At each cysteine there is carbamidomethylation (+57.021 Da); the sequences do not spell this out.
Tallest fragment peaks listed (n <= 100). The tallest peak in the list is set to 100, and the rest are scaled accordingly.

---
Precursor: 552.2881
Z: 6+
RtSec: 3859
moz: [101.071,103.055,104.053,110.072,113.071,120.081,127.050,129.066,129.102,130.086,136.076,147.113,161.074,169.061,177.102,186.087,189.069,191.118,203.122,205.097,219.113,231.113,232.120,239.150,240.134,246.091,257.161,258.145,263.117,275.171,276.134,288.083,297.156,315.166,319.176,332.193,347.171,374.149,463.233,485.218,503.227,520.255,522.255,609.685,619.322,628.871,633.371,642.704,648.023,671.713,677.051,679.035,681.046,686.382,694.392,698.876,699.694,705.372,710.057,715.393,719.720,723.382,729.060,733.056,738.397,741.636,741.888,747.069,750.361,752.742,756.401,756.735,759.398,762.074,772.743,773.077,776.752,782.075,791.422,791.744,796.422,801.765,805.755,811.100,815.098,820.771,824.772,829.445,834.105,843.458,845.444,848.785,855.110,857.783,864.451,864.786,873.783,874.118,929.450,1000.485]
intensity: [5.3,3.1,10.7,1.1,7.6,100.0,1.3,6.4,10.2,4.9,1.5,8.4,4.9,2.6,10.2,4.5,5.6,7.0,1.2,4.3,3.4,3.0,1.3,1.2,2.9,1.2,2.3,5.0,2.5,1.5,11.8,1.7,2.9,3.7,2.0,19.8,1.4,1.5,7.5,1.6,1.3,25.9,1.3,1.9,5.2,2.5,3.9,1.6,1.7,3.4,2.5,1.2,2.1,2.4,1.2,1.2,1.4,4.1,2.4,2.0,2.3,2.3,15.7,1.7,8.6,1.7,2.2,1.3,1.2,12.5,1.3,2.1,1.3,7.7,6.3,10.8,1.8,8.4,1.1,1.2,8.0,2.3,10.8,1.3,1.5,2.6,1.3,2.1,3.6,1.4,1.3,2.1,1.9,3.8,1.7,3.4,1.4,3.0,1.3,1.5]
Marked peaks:
| m/z | ion |
|---|---|
| 147.113 | y1 |
| 275.171 | y2 |
| 332.193 | y3 |
| 463.233 | y4 |
| 232.120 | y4²⁺ |
| 520.255 | y5 |
| 619.322 | y6 |
| 750.361 | y7 |
| 129.066 | b2 |
| 276.134 | b3 |
| 347.171 | b4 |
| 129.102 | y1-H2O |
| 130.086 | y1-NH3 |
| 257.161 | y2-H2O |
| 258.145 | y2-NH3 |
| 315.166 | y3-NH3 |
| 503.227 | y5-NH3 |
| 101.071 | a2 |
| 319.176 | a4 |
| 161.074 | int. GM-CO |
| 177.102 | int. GF-CO |
| 186.087 | int. QG |
| 189.069 | int. GM |
| 191.118 | int. FA-CO |
| 205.097 | int. GF |
| 219.113 | int. FA |
| 246.091 | int. GMG |
| 288.083 | int. GDD |
| 374.149 | int. GMGQ |
| 104.053 | imm M |
| 110.072 | imm H |
| 120.081 | imm F |
Peptide call: AGFAGDDAPRAVFPSIVGRPRHQGVMVGMGQK
Conf.: high
PTMs: none
Chemical formula: C144H230N46O40S2
Theoretical neutral mass: 3307.6819 Da
Precursor error: +0.9 ppm
Explained intensity: 57%
Cleavages seen: 10 of 31
Precursor neutral mass: 3307.685 Da
Stretches of unproven order: A1-G2, G5-V25

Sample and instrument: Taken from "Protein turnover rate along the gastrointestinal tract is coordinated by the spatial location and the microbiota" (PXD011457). Organism(s): Mus musculus. Recorded for this sample: fraction: SAX fraction pH 3. Digestion: trypsin. Fragmentation technique: HCD.